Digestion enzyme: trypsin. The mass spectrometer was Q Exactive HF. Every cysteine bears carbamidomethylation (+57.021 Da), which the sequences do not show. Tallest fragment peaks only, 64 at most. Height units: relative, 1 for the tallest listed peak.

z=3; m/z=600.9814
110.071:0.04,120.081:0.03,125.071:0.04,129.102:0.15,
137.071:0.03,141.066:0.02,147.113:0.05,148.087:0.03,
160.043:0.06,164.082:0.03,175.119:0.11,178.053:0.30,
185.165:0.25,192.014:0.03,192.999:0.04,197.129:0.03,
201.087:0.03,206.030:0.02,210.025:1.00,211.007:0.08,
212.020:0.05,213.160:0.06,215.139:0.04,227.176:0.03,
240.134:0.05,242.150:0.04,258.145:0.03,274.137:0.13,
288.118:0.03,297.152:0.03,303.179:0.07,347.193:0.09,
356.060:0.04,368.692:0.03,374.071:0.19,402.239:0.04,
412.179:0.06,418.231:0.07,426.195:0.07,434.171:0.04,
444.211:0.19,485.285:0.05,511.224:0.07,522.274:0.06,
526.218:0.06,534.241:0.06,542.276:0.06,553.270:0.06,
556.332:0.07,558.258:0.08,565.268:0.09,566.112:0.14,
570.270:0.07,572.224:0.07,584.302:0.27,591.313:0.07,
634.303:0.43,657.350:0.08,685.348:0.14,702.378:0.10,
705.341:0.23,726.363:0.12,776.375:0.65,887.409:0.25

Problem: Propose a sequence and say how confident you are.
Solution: VIGEKEQLQAASEAAEK
Conf.: high, 99%

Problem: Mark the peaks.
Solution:
147.113 → y_1
347.193 → y_3
418.231 → y_4
274.137 → y_5²⁺
634.303 → y_6
705.341 → y_7
776.375 → y_8
213.160 → b_2
129.102 → y_1-H2O
258.145 → y_2-H2O
887.409 → y_9-NH3
444.211 → y_9-NH3²⁺
185.165 → a_2
288.118 → internal ASE

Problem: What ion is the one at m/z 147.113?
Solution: That's y_1 at m/z 147.113, in other words the last residue (K), charge 1+.